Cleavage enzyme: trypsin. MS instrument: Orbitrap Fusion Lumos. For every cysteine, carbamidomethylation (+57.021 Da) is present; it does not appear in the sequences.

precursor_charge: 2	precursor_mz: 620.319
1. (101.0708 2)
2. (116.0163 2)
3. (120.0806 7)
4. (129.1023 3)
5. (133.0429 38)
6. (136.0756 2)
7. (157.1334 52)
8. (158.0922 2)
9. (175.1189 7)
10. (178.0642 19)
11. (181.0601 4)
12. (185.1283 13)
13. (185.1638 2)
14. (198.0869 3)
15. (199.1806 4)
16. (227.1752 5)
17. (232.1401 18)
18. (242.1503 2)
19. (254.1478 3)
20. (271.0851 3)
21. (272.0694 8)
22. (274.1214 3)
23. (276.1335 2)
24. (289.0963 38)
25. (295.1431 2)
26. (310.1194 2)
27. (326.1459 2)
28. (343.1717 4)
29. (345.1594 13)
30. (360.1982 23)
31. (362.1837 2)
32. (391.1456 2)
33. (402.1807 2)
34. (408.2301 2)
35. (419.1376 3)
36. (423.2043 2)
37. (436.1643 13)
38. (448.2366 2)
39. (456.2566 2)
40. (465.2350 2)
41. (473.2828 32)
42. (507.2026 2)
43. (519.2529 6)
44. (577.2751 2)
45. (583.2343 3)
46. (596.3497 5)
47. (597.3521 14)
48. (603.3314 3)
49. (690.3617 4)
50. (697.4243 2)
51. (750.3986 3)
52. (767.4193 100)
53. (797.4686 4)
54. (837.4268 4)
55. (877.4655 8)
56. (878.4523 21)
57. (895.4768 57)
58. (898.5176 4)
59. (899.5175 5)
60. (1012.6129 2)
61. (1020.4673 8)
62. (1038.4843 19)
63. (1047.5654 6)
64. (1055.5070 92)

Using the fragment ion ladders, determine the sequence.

The precursor has m/z 620.319 and charge 2+, which gives a neutral mass of 1238.623 Da.

Here is the y series, read from the C-terminus and starting from water plus a proton (19.018):
y1 175.1189: +156.1011 = R
y2 232.1401: +57.0212 = G
y3 360.1982: +128.0581 = Q
y4 473.2828: +113.0846 = L/I
y6 767.4193: +294.1365 = a mass that would fit F + F
y7 895.4768: +128.0575 = Q
y8 1055.5070: +160.0302 = C(+57.02)
From the end of the y ladder to the whole peptide (MH+): 184.12 = a gap that could be A + L/I

Start at 1.007 (a proton) and follow the b series from the N-terminus:
b2 185.1283: +184.1210 = a gap that could be A + L/I
b3 345.1594: +160.0311 = C(+57.02)

Partial sequence: {184.1210}CQ{294.1365}LQGR. Read L as L or I.

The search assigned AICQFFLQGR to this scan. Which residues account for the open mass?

- AI: calculated 184.121, observed 184.1210
- FF: calculated 294.137, observed 294.1365
Its calculated mass is 1238.623 Da, and the precursor gives 1238.623.

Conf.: 0.99
Peaks accounted for: 101.0708 = Q immonium, 120.0806 = F immonium, 133.0429 = C(cam) immonium, 157.1334 = a2, 158.0922 = y1-NH3, 175.1189 = y1, 185.1283 = b2, 232.1401 = y2, 242.1503 = internal LQ, 274.1214 = internal IC, 276.1335 = internal QF, 289.0963 = internal CQ, 295.1431 = internal FF, 343.1717 = y3-NH3, 345.1594 = b3, 360.1982 = y3, 402.1807 = internal ICQ, 408.2301 = internal FFL, 423.2043 = internal QFF, 436.1643 = internal CQF, 456.2566 = y4-NH3, 473.2828 = y4, 583.2343 = internal CQFF, 750.3986 = y6-NH3, 767.4193 = y6, 878.4523 = y7-NH3, 895.4768 = y7, 1038.4843 = y8-NH3, 1055.5070 = y8